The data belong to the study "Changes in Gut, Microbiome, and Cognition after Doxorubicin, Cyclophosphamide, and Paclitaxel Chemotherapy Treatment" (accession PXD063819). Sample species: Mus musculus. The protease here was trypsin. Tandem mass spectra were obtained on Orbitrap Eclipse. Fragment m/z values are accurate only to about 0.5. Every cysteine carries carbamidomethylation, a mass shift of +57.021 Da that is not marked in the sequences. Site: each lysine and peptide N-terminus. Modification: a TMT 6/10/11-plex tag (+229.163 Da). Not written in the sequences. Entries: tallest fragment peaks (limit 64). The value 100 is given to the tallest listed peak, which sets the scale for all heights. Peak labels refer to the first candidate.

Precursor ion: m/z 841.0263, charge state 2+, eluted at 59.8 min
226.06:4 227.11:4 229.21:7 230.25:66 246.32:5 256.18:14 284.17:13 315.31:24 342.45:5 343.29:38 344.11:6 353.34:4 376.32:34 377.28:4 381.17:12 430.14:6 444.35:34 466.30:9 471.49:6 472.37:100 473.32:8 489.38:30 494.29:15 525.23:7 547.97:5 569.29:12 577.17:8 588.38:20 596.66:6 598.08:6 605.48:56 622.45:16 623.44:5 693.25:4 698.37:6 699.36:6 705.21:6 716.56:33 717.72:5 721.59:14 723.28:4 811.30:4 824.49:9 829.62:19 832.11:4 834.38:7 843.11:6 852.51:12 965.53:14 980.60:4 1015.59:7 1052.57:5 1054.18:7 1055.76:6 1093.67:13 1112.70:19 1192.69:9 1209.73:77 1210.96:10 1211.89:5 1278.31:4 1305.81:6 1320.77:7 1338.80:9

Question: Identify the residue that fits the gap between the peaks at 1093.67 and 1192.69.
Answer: The residue mass of valine (V) is 99.07, which matches the gap of 99.02.

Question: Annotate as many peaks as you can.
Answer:
376.32 y1+
489.38 y2+
588.38 y3+
716.56 y4+
829.62 y5+
1015.59 y6+
1112.70 y7+
1209.73 y8+
605.48 y8++
1338.80 y9+
343.29 b1+
472.37 b2+
569.29 b3+
852.51 b5+
965.53 b6+
1093.67 b7+
1192.69 b8+
1305.81 b9+
1320.77 y9-H2O+
315.31 a1+
444.35 a2+
824.49 a5+
832.11 p-H2O++
377.28 y1+ M+1
473.32 b2+ M+1
717.72 y4+ M+1

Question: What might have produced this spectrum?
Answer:
1) LEPPWIQVLK (very high, 99%)

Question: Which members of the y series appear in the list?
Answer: y1, y2, y3, y4, y5, y6, y7, y8 and y9.